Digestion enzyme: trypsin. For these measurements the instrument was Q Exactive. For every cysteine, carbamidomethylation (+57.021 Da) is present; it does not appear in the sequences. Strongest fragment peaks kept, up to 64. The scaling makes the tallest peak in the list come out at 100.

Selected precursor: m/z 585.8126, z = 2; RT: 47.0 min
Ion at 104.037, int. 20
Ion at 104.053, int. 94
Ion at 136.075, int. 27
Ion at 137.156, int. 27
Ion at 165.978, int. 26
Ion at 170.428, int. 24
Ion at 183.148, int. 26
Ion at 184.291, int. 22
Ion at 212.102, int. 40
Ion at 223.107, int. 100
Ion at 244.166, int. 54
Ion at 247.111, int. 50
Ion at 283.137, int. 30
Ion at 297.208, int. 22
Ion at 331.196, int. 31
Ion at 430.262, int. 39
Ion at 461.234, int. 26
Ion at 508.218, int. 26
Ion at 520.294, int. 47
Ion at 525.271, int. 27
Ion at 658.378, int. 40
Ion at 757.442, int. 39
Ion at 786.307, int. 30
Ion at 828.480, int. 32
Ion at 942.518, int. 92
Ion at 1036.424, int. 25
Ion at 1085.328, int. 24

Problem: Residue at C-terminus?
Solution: Lysine, symbol K.

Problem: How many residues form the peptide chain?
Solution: It has 11 residues.

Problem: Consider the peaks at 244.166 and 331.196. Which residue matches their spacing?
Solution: The interval measures 87.030 and matches serine (S), residue mass 87.032.

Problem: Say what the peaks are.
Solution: 244.166 = y2 +PK; 331.196 = y3 +S; 430.262 = y4 +V; 658.378 = y6 +LD; 757.442 = y7 +V; 828.480 = y8 +A; 942.518 = y9 +N; 520.294 = y10²⁺ +P; 212.102 = internal PN; 283.137 = internal PNA; 104.053 = imm M

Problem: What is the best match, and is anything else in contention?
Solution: MPNAVLDVSPK
Match probability: 99%

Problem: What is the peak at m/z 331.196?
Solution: At m/z 331.196: y3, corresponding to the last 3 residues (SPK), charge 1+.

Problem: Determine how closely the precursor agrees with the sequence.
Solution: By calculation the m/z is 585.8130, which means an error of -0.7 ppm.

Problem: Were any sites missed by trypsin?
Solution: None.